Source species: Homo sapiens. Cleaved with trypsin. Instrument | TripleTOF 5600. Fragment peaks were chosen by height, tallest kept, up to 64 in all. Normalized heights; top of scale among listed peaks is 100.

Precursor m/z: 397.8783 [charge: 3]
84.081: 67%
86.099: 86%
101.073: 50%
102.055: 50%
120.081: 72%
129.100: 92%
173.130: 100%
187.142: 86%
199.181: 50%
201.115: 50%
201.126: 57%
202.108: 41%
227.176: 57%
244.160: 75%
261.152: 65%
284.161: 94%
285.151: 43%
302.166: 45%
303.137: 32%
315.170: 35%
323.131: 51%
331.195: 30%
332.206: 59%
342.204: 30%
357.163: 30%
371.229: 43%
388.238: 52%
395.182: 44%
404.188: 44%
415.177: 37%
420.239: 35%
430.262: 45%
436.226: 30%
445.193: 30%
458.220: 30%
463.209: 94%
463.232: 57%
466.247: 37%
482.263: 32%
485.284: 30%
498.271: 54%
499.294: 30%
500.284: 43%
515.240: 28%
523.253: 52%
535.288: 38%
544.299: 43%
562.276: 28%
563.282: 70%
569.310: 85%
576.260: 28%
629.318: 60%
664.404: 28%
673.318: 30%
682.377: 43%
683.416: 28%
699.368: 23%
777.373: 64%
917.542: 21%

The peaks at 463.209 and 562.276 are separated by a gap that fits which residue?
Spacing 99.067 -> valine (V), residue mass 99.068.

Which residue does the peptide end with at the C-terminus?
Lysine (K)

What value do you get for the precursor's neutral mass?
Computed: 1190.613 Da. Method: (m/z − 1.00728) × 3.

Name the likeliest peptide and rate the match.
TVTISQVSDNK (confident)

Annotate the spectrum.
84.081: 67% imm K-NH3
86.099: 86% unknown
101.073: 50% unknown
102.055: 50% unknown
120.081: 72% unknown
129.100: 92% y1-H2O+
173.130: 100% a2+
187.142: 86% unknown
199.181: 50% unknown
201.115: 50% unknown
201.126: 57% unknown
202.108: 41% unknown
227.176: 57% unknown
244.160: 75% unknown
261.152: 65% y2+
284.161: 94% b3-H2O+
285.151: 43% unknown
302.166: 45% b3+
303.137: 32% unknown
315.170: 35% unknown
323.131: 51% unknown
331.195: 30% unknown
332.206: 59% unknown
342.204: 30% unknown
357.163: 30% unknown
371.229: 43% unknown
388.238: 52% unknown
395.182: 44% unknown
404.188: 44% unknown
415.177: 37% unknown
420.239: 35% unknown
430.262: 45% unknown
436.226: 30% unknown
445.193: 30% y4-H2O+
458.220: 30% unknown
463.209: 94% y4+
463.232: 57% unknown
466.247: 37% unknown
482.263: 32% unknown
485.284: 30% unknown
498.271: 54% unknown
499.294: 30% unknown
500.284: 43% unknown
515.240: 28% unknown
523.253: 52% unknown
535.288: 38% unknown
544.299: 43% unknown
562.276: 28% y5+
563.282: 70% unknown
569.310: 85% unknown
576.260: 28% unknown
629.318: 60% unknown
664.404: 28% unknown
673.318: 30% y6-NH3+
682.377: 43% unknown
683.416: 28% unknown
699.368: 23% unknown
777.373: 64% y7+
917.542: 21% unknown

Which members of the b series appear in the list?
b3.

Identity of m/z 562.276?
The signal at m/z 562.276 is annotated y5+: the last 5 residues (VSDNK), charge 1+.

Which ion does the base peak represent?
m/z 173.130 is assigned as a2+, that is, the first 2 residues (TV), charge 1+, minus CO.